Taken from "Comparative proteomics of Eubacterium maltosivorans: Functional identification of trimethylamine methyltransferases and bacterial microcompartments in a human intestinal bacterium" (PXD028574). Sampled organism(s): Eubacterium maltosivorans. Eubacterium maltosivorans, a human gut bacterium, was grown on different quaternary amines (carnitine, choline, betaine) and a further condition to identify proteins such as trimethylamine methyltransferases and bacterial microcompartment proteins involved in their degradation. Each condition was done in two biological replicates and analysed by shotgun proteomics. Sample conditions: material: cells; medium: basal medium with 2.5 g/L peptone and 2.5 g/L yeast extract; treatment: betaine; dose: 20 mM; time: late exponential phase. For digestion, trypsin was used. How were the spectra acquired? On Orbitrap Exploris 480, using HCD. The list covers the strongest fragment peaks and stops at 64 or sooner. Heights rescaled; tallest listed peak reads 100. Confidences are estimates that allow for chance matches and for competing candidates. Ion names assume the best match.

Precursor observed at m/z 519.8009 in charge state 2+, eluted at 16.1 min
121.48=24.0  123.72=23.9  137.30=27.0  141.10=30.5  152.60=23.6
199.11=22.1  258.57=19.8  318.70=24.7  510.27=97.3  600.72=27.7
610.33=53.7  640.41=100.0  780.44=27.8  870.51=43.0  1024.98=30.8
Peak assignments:
* 640.41 = y6
* 870.51 = y8
* 141.10 = a2
Top candidate: APETPVGIVR 60%
Neutral mass: 1037.587 Da